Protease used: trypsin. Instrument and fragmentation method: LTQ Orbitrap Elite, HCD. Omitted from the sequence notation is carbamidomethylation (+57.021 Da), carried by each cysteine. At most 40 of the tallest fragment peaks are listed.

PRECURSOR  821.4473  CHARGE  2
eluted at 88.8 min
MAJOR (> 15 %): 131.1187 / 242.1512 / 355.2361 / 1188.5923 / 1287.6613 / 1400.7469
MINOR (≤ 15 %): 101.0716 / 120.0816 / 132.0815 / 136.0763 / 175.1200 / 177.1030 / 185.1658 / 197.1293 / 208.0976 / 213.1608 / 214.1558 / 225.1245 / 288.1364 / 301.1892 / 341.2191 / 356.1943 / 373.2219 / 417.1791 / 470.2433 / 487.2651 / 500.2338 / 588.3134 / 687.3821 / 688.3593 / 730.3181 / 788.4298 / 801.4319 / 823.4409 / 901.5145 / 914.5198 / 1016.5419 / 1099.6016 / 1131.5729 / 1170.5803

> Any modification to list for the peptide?
No modification to report.

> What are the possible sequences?
* IQIVGDDLTVTNPTR - confident

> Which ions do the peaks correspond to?
175.1200 (y1) | 373.2219 (y3) | 487.2651 (y4) | 588.3134 (y5) | 687.3821 (y6) | 788.4298 (y7) | 901.5145 (y8) | 1016.5419 (y9) | 1131.5729 (y10) | 1188.5923 (y11) | 1287.6613 (y12) | 1400.7469 (y13) | 242.1512 (b2) | 355.2361 (b3) | 356.1943 (y3-NH3) | 470.2433 (y4-NH3) | 1170.5803 (y11-H2O) | 225.1245 (b2-NH3) | 214.1558 (a2) | 185.1658 (int. IV-CO) | 213.1608 (int. IV) | 341.2191 (int. QIV) | 101.0716 (Imm-Q)

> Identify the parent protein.
Enolase 1 (ENO1, P30575), residues 319 to 333.